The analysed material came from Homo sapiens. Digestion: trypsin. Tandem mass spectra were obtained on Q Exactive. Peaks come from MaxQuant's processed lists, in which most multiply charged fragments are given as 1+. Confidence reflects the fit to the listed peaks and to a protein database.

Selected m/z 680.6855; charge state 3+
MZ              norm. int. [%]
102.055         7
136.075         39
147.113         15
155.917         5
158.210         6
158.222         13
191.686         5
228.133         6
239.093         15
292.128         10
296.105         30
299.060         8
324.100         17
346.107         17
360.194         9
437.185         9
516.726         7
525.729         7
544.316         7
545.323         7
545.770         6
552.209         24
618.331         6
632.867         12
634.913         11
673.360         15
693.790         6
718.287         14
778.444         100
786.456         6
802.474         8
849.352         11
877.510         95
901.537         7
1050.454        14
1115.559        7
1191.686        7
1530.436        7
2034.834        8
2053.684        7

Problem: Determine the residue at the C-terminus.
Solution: Lysine (K)

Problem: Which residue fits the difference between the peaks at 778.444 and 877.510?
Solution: Spacing 99.066 -> valine (V), residue mass 99.068.

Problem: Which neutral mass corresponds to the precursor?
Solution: 2039.035 Da [(m/z − 1.00728) × 3].

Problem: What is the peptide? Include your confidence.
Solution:
* C[+57.0215]YLDPSLNSLVYQNILK, probability 99%

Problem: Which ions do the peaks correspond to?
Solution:
778.444 → y6
877.510 → y7
136.075 → Y immonium
296.105 → a2
552.209 → b4
324.100 → b2
147.113 → y1
1050.454 → b9
718.287 → b6-18
292.128 → internal YQ
437.185 → b3
228.133 → internal LN

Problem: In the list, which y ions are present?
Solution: y1, y6 and y7.

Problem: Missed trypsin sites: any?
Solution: It has none.

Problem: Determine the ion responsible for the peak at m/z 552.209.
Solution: Peak m/z 552.209 -> b4: the first 4 residues (CYLD), charge 1+.